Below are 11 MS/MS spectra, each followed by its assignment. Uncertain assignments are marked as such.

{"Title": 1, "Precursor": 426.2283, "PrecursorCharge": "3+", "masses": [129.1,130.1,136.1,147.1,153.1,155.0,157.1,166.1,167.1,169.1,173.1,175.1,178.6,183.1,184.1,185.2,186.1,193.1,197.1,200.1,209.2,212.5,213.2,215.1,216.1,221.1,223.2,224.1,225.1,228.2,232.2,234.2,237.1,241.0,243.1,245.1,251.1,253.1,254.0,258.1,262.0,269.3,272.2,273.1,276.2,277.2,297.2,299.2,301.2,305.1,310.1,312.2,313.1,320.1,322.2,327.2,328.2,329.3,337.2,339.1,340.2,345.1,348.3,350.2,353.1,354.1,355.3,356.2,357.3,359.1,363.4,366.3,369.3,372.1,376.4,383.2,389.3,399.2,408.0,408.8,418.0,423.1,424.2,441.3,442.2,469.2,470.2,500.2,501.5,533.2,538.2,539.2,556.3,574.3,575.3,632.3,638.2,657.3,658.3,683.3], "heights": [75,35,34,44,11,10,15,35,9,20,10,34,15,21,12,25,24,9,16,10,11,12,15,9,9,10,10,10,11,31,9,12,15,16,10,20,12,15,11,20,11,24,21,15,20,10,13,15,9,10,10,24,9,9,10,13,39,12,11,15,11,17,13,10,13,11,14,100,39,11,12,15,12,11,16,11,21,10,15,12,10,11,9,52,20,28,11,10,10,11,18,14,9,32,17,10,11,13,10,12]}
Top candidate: RAQISM[Oxidation]GQLEK
Reliability: 0.99
PTMs: oxidation on M6
Formula: C52H93N17O18S
Precursor mass error: +2.0 ppm
Explained intensity: 24%
Protein match: Carbonic anhydrase 14 (Ca14, Q9WVT6)
Residues: 233-243
Order taken from the database: R1-A2, G7-Q8
Fragment assignments:
147.1,y1
276.2,y2
389.3,y3
574.3,y5
228.2,b2
356.2,b3
469.2,b4
556.3,b5
501.5,b9²⁺
328.2,a3
129.1,a1 or y1-H2O
470.2,b4 iso1

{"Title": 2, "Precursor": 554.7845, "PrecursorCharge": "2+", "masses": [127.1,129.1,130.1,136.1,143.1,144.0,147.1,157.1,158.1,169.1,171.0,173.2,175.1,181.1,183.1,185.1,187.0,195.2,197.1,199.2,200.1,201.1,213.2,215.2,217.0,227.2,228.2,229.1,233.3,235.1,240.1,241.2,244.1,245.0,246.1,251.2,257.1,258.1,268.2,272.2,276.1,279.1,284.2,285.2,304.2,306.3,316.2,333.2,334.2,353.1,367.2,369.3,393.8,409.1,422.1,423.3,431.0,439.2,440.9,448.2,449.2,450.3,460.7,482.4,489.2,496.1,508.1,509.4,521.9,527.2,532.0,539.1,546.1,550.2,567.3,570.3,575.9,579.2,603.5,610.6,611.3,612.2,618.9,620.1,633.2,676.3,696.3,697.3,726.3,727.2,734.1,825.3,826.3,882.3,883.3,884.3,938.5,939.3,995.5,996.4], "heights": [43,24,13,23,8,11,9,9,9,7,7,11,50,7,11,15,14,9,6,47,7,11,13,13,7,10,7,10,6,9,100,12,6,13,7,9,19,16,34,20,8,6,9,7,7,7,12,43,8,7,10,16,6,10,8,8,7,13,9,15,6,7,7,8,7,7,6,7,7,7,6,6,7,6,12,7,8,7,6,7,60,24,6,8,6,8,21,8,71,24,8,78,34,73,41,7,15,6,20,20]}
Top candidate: K[Acetyl]LVDYDSAR
Reliability: 0.90
Other possibilities: [Acetyl]-KLVDYDSAR 0.05
PTMs: acetylation on K1
Formula: C48H77N13O17
Precursor mass error: -1.4 ppm
Explained intensity: 33%
Order taken from the database: none
Fragment assignments (best match):
175.1,y1
246.1,y2
333.2,y3
448.2,y4
611.3,y5
726.3,y6
825.3,y7
938.5,y8
284.2,b2
157.1,y1-H2O
229.1,y2-NH3
316.2,y3-NH3
143.1,a1
136.1,Imm-Y
449.2,y4 iso1
612.2,y5 iso1
727.2,y6 iso1
826.3,y7 iso1
939.3,y8 iso1

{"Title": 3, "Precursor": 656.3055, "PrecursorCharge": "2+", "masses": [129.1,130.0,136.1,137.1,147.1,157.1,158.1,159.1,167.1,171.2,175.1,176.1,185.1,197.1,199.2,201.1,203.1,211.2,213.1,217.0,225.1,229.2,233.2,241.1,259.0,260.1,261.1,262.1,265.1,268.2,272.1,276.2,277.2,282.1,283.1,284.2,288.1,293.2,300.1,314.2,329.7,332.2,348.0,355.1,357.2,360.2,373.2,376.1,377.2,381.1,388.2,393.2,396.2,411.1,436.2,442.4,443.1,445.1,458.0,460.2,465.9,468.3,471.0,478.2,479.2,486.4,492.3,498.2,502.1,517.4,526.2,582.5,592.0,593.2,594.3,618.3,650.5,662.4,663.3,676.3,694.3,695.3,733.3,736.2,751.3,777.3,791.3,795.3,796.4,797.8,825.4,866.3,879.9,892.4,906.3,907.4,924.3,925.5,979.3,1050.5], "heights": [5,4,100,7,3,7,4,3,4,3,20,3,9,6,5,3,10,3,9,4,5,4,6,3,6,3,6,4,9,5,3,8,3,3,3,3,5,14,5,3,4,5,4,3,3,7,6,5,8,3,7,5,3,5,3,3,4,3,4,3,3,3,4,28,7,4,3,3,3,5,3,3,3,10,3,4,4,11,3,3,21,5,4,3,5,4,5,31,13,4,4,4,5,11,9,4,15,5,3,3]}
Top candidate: [Ammonia-loss]-QLYETTDTTTR
Reliability: 0.99
PTMs: ammonia loss on the N-terminus
Formula: C55H86N14O23
Precursor mass error: -2.0 ppm
Explained intensity: 46%
Protein match: Exportin-7 (Xpo7, Q9EPK7)
Residues: 17-27
Order taken from the database: Q1-L2
Fragment assignments:
175.1,y1
276.2,y2
377.2,y3
478.2,y4
593.2,y5
694.3,y6
795.3,y7
924.3,y8
225.1,b2
388.2,b3
157.1,y1-H2O
460.2,y4-H2O
676.3,y6-H2O
777.3,y7-H2O
197.1,a2
136.1,Imm-Y
479.2,y4 iso1
594.3,y5 iso1
695.3,y6 iso1
796.4,y7 iso1
925.5,y8 iso1

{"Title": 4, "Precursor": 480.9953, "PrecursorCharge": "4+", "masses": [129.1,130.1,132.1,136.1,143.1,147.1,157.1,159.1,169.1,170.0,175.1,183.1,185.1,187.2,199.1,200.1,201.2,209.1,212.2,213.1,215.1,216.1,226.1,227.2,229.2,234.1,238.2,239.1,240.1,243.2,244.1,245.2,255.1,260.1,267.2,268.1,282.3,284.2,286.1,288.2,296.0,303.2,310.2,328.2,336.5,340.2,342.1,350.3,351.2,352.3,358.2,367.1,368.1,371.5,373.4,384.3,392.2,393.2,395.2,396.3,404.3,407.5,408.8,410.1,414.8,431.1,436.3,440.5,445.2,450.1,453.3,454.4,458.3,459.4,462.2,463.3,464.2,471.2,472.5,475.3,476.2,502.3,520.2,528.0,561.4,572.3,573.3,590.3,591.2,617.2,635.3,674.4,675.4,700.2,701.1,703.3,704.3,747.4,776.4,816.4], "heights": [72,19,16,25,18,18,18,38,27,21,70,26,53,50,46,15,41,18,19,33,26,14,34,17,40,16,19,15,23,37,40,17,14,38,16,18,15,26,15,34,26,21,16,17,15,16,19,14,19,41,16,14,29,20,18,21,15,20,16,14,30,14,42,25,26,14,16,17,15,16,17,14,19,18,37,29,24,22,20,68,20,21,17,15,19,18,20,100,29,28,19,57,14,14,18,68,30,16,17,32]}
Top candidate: DKEEDM[Oxidation]LEVLLDATKR
Reliability: 0.99
PTMs: oxidation on M6
Formula: C80H137N21O31S
Precursor mass error: +0.6 ppm
Explained intensity: 30%
Protein match: Tenascin-R (Tnr, Q8BYI9)
Residues: 812-827
Order taken from the database: D1-K2, E4-D5, M6-V9
Fragment assignments:
175.1,y1
303.2,y2
404.3,y3
475.3,y4
590.3,y5
703.3,y6
352.3,y6²⁺
816.4,y7
408.8,y7²⁺
244.1,b2
187.2,b3²⁺
617.2,b5
157.1,y1-H2O
572.3,y5-H2O
573.3,y5-NH3
226.1,b2-H2O
476.2,y4 iso1
591.2,y5 iso1
704.3,y6 iso1

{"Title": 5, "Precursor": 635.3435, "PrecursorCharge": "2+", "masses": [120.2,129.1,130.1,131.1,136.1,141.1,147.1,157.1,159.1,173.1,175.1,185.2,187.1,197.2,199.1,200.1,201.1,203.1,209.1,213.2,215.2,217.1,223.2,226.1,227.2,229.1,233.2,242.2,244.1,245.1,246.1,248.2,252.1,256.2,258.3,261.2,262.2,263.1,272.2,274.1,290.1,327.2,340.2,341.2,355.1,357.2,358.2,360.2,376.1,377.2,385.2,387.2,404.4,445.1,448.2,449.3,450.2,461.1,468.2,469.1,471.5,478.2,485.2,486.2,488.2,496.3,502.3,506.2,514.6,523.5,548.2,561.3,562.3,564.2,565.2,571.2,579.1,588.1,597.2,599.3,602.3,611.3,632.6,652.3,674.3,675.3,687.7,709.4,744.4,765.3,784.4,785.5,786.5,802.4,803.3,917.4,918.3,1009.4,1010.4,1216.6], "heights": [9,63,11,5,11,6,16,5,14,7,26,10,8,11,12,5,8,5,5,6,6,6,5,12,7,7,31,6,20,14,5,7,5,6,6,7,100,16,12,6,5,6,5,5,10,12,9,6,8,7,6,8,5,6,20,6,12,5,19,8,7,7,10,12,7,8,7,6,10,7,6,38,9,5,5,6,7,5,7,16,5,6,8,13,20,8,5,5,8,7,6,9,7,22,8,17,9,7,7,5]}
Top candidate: [Gln->pyro-Glu]-QIKDQILADSR
Reliability: 0.99
PTMs: cyclisation to pyroglutamate on the N-terminus
Formula: C54H92N16O19
Precursor mass error: -0.0 ppm
Explained intensity: 38%
Protein match: WASH complex subunit 5 (Washc5, Q8C2E7)
Residues: 394-404
Order taken from the database: Q1-K3
Fragment assignments:
175.1,y1
262.2,y2
377.2,y3
448.2,y4
561.3,y5
674.3,y6
802.4,y7
917.4,y8
468.2,b4
709.4,b6
157.1,y1-H2O
244.1,y2-H2O
360.2,y3-NH3
272.2,y5-H2O²⁺
784.4,y7-H2O
785.5,y7-NH3
450.2,b4-H2O
197.2,a2
449.3,y4 iso1
469.1,b4 iso1
562.3,y5 iso1
675.3,y6 iso1
803.3,y7 iso1
918.3,y8 iso1

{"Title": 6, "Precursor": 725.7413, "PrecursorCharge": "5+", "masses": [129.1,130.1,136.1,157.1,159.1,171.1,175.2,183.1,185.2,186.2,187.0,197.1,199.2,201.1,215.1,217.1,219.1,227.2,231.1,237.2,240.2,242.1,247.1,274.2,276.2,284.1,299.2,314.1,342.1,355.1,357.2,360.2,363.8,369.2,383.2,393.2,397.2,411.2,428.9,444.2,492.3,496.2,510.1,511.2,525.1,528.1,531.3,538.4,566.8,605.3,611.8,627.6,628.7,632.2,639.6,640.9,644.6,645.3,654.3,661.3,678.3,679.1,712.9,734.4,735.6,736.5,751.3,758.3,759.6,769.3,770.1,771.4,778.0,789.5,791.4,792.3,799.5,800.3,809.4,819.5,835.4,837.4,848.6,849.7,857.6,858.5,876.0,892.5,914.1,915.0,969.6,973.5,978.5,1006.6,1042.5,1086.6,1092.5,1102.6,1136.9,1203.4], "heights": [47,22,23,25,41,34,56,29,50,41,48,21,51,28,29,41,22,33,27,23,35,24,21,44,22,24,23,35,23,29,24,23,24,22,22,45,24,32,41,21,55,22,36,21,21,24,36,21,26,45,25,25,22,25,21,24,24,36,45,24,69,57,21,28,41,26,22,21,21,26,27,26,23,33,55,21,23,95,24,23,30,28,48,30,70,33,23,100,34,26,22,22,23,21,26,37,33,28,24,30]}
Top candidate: ACVVHGSDLKDM[Oxidation]TS[Phospho]EQLDEILRDHTEIVFAR picked at isotope +1
Reliability: 0.50
Other possibilities: ACVVHGSDLKDM[Oxidation]T[Phospho]SEQLDEILRDHTEIVFAR picked at isotope +1 0.20; ACVVHGS[Phospho]DLKDM[Oxidation]TSEQLDEILRDHTEIVFAR picked at isotope +1 0.20; ACVVHGS[Phospho]DLKDM[Oxidation]TSEQ[Deamidated]LDEILRDHTEIVFAR 0.10
Protein match: Sodium/potassium-transporting ATPase subunit alpha-2 (Atp1a2, Q6PIE5)
Residues: 659-689
Fragment assignments (best match):
175.2,y1
393.2,y3
492.3,y4
605.3,y5
734.4,y6
735.6,y12²⁺
857.6,y14²⁺
914.1,y15²⁺
978.5,y16²⁺
1042.5,y17²⁺
274.2,b3
510.1,b5
284.1,b6²⁺
654.3,b7
769.3,b8
355.1,b4-H2O
157.1,y1-H2O or b2-H2O
751.3,b8-H2O or y18³⁺
835.4,y7 or b15²⁺

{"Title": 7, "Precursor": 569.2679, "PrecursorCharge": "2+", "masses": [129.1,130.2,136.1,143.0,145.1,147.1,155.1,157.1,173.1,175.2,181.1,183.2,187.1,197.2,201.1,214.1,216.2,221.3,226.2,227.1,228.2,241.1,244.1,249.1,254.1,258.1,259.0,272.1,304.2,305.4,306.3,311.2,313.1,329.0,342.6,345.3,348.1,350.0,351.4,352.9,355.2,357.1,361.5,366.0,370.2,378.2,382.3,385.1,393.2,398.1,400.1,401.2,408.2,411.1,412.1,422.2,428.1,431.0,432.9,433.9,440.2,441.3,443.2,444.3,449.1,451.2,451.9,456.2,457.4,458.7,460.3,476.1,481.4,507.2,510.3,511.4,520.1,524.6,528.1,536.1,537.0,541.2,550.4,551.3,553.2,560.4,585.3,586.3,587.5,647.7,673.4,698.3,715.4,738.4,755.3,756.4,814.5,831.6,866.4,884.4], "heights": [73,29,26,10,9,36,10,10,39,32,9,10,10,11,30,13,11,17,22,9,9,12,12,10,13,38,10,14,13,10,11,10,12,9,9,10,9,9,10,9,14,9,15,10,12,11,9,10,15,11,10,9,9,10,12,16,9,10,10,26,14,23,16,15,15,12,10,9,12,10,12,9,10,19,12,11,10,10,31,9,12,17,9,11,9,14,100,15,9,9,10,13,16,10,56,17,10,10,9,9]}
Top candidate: [Dehydrated]-EAAEGLGSHER
Reliability: 0.99
PTMs: dehydration on the N-terminus
Formula: C46H72N16O18
Precursor mass error: +0.2 ppm
Explained intensity: 28%
Protein match: Calpain-2 catalytic subunit (Capn2, O08529)
Residues: 13-23
Order taken from the database: E1-A2
Fragment assignments:
175.2,y1
304.2,y2
441.3,y3
528.1,y4
585.3,y5
698.3,y6
755.3,y7
884.4,y8
183.2,b2
254.1,b3
440.2,b5
553.2,b6
422.2,b5-H2O
155.1,a2
226.2,a3
355.2,a4
560.4,parent-H2O²⁺
586.3,y5 iso1
756.4,y7 iso1

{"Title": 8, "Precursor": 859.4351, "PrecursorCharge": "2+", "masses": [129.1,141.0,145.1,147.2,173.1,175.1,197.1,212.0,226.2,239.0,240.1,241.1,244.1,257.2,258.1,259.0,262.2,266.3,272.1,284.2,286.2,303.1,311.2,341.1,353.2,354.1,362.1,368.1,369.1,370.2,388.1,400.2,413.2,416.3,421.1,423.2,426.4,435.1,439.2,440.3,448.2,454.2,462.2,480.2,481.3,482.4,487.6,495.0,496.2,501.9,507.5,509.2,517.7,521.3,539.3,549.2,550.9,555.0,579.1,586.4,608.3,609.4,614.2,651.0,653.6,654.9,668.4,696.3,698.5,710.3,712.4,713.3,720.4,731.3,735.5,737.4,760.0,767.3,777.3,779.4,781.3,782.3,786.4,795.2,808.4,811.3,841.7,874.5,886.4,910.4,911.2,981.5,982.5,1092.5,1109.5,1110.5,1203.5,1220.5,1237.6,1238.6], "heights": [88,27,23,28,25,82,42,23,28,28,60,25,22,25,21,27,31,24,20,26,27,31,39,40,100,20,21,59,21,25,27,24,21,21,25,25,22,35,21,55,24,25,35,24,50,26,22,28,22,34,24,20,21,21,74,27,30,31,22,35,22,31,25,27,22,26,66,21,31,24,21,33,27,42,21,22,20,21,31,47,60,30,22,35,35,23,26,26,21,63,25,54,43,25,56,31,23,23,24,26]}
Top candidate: [Ammonia-loss]-QLQQQQAELEVHQR
Reliability: 0.98
PTMs: ammonia loss on the N-terminus
Formula: C72H116N24O25
Precursor mass error: +0.8 ppm
Explained intensity: 33%
Protein match: Aryl hydrocarbon receptor nuclear translocator 2 (Arnt2, Q61324)
Residues: 440-453
Order taken from the database: Q1-Q3
Fragment assignments:
175.1,y1
303.1,y2
440.3,y3
539.3,y4
668.4,y5
781.3,y6
910.4,y7
981.5,y8
1109.5,y9
1237.6,y10
353.2,b3
481.3,b4
609.4,b5
737.4,b6
808.4,b7
423.2,y3-NH3
521.3,y4-H2O
720.4,b6-NH3
197.1,a2
354.1,b3 iso1
782.3,y6 iso1
911.2,y7 iso1
982.5,y8 iso1
1110.5,y9 iso1

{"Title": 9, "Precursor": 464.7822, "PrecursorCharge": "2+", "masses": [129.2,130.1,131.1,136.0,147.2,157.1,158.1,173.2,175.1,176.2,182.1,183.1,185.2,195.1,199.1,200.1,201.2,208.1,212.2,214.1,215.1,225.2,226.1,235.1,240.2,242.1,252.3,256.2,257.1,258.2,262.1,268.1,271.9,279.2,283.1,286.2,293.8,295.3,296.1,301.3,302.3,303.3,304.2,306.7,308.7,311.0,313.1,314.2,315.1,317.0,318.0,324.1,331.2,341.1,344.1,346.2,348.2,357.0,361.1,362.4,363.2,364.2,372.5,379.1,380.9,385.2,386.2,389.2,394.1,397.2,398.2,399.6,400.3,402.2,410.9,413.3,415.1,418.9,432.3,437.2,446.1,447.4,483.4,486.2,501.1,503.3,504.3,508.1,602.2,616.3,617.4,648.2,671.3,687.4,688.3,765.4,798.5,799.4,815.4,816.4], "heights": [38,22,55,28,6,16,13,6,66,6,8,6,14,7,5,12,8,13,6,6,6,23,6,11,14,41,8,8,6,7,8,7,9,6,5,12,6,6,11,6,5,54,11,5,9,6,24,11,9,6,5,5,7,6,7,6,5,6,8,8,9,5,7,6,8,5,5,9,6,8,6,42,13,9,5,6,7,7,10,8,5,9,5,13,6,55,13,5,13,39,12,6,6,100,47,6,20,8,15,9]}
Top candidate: LQAIAEKR
Reliability: 0.90
PTMs: none
Formula: C40H73N13O12
Precursor mass error: -0.3 ppm
Explained intensity: 44%
Order taken from the database: none
Fragment assignments:
175.1,y1
303.3,y2
432.3,y3
503.3,y4
252.3,y4²⁺
616.3,y5
308.7,y5²⁺
687.4,y6
815.4,y7
242.1,b2
313.1,b3
157.1,y1-H2O
286.2,y2-NH3
486.2,y4-NH3
225.2,b2-NH3
296.1,b3-NH3
214.1,a2
504.3,y4 iso1
617.4,y5 iso1
688.3,y6 iso1
816.4,y7 iso1

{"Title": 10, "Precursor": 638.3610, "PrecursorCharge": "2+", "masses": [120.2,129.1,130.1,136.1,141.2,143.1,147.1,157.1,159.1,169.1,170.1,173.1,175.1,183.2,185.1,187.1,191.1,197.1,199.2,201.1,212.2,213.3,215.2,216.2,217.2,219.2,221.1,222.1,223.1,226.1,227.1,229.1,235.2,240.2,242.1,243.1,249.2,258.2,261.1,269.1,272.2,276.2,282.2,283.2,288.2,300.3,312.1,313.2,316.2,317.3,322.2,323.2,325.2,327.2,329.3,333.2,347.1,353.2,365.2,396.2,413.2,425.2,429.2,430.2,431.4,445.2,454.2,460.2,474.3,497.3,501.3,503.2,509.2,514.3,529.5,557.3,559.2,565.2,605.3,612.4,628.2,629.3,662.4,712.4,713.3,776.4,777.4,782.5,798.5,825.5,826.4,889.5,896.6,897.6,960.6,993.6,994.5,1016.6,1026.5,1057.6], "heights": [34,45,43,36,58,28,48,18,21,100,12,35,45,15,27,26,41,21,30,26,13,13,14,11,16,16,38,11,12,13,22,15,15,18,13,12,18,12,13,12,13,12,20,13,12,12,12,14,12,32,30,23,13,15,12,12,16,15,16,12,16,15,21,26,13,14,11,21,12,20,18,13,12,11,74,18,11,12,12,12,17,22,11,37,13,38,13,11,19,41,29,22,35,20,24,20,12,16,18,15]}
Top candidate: FAPAIM[Oxidation]QALGIK
Reliability: 0.99
PTMs: oxidation on M6
Formula: C59H98N14O15S
Precursor mass error: +1.4 ppm
Explained intensity: 23%
Protein match: Threonine synthase-like 1 (Thnsl1, Q8BH55)
Residues: 671-682
Order taken from the database: F1-A2, M6-Q7
Fragment assignments:
147.1,y1
317.3,y3
430.2,y4
501.3,y5
776.4,y7
889.5,y8
960.6,y9
1057.6,y10
529.5,y10²⁺
219.2,b2
316.2,b3
1016.6,b10
129.1,y1-H2O
201.1,b2-H2O
191.1,a2
288.2,a3
777.4,y7 iso1

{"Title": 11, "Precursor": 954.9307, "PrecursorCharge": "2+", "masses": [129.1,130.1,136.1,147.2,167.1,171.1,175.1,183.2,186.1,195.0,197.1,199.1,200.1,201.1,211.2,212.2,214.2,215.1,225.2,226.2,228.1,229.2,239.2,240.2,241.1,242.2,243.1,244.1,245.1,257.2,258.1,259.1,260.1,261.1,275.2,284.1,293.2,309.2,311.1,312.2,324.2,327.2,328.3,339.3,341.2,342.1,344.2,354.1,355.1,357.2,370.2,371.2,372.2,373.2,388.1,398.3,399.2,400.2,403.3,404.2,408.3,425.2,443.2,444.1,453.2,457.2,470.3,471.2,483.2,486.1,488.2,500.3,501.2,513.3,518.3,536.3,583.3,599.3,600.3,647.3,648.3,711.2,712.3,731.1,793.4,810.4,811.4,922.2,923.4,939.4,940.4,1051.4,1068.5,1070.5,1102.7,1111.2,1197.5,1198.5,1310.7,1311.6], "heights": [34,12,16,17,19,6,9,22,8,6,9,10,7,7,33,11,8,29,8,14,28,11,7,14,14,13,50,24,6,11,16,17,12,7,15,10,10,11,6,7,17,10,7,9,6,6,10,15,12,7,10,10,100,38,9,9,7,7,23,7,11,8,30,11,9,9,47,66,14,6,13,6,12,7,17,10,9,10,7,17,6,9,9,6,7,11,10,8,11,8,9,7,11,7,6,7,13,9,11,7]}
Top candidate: [Ammonia-loss]-QMEVQLEEEYEDKQK
Reliability: 0.99
PTMs: ammonia loss on the N-terminus
Formula: C81H125N19O32S
Precursor mass error: +0.5 ppm
Explained intensity: 48%
Protein match: Unconventional myosin-XVIIIa (Myo18a, Q9JMH9)
Residues: 1606-1620
Order taken from the database: Q1-M2
Fragment assignments:
147.2,y1
275.2,y2
403.3,y3
518.3,y4
647.3,y5
810.4,y6
939.4,y7
470.3,y7²⁺
1068.5,y8
1197.5,y9
1310.7,y10
243.1,b2
372.2,b3
471.2,b4
599.3,b5
712.3,b6
129.1,y1-H2O
257.2,y2-H2O
258.1,y2-NH3
500.3,y4-H2O
501.2,y4-NH3
793.4,y6-NH3
1051.4,y8-NH3
225.2,b2-H2O
354.1,b3-H2O
453.2,b4-H2O
215.1,a2
344.2,a3
443.2,a4
136.1,Imm-Y
404.2,y3 iso1
648.3,y5 iso1
1198.5,y9 iso1
1311.6,y10 iso1

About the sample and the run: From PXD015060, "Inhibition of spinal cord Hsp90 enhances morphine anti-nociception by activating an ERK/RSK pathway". Organism of origin: Mus musculus. The experiment used Orbitrap Fusion Lumos as its mass spectrometer. The fragment scans are low resolution (about ±0.5 m/z).